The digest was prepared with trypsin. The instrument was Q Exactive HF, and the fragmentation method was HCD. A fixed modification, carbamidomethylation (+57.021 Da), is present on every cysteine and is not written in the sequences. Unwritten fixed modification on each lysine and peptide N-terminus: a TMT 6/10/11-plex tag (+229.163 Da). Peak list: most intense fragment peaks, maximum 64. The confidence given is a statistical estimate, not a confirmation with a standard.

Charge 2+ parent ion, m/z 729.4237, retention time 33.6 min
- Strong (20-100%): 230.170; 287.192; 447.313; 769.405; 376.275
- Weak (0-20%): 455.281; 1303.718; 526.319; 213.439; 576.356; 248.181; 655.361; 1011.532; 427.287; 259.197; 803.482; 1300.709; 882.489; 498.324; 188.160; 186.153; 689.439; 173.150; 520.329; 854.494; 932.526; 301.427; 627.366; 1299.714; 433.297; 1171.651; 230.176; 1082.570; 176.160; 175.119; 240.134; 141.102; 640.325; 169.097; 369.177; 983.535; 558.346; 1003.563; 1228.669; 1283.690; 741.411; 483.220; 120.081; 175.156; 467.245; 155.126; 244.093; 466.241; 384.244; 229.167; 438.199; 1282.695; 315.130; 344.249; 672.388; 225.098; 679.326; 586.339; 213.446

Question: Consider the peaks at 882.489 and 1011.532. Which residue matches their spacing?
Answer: The match is glutamate (E): gap 129.043, residue mass 129.043.

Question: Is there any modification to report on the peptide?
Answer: No, nothing to report.

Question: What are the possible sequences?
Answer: GPAAENLEAK
Match confidence: confident, 99%
Alternative assignments: none close

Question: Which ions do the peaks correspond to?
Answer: [(141.10, "internal PA-CO"), (169.10, "internal PA"), (230.17, "intact tag"), (240.13, "internal PAA"), (244.09, "internal EN"), (259.20, "a1"), (287.19, "b1"), (315.13, "internal AEN"), (369.18, "internal PAAE"), (376.28, "y1"), (384.24, "b2"), (427.29, "a3"), (447.31, "y2"), (455.28, "b3"), (483.22, "internal PAAEN"), (498.32, "a4"), (526.32, "b4"), (558.35, "y3-H2O"), (576.36, "y3"), (627.37, "a5"), (655.36, "b5"), (689.44, "y4"), (741.41, "a6"), (769.41, "b6"), (803.48, "y5"), (854.49, "a7"), (882.49, "b7"), (932.53, "y6"), (983.54, "a8"), (1003.56, "y7"), (1011.53, "b8"), (1082.57, "b9"), (1171.65, "y9")]

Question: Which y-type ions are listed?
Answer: y1, y2, y3, y4, y5, y6, y7 and y9.

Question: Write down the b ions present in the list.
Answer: b1, b2, b3, b4, b5, b6, b7, b8 and b9.

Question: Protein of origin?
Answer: Protein piccolo (Pclo, Q9QYX7), residues 940 to 949.

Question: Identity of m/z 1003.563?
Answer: The peak at m/z 1003.563 is assigned to y7, which represents the last 7 residues (AENLEAK), charge 1+.